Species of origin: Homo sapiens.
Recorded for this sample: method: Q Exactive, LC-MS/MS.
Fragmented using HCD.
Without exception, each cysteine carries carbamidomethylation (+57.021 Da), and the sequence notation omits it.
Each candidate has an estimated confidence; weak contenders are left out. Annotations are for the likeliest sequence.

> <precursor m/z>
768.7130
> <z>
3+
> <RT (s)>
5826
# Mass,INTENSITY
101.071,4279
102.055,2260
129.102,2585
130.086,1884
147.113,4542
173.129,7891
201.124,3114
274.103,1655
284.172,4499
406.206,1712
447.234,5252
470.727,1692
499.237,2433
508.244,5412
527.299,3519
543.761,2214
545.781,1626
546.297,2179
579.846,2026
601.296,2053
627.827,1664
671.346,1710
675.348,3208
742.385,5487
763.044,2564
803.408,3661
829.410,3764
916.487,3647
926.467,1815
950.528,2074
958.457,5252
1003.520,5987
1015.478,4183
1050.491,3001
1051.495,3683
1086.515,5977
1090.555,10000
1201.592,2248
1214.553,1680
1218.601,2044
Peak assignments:
101.07  immonium Q
102.06  immonium E
129.10  y1-H2O
130.09  y1-NH3
147.11  y1
173.13  internal SL-CO
201.12  internal SL
274.10  internal SEG
284.17  y2
406.21  b9-H2O^2
447.23  y3
470.73  b10-H2O^2
499.24  b11-H2O^2
508.24  b11^2
527.30  b5
543.76  b12^2
545.78  y9^2
546.30  y4
601.30  y10-NH3^2
671.35  b7
675.35  y5
742.39  b8
763.04  prec-NH3^3
803.41  y6
829.41  b9
916.49  y7
958.46  b10
1003.52  y8
1015.48  b11
1086.52  b12
1090.56  y9
1201.59  y10-NH3
1218.60  y10
Possible peptides:
* DARAIGSASEGAQSSLQEVYHK [very strong, 99%]
Mods: none
Precursor error: +1.3 ppm
Share of listed intensity explained: 88%
Cleavages seen: 16 of 21
From protein: Proteasome subunit alpha type-5 (PSMA5, P28066)
Position in protein: 166-187
Taxon: Homo sapiens
Neutral mass: 2303.117 Da
Order not fixed by the main ion series: D1-I5, G6-S7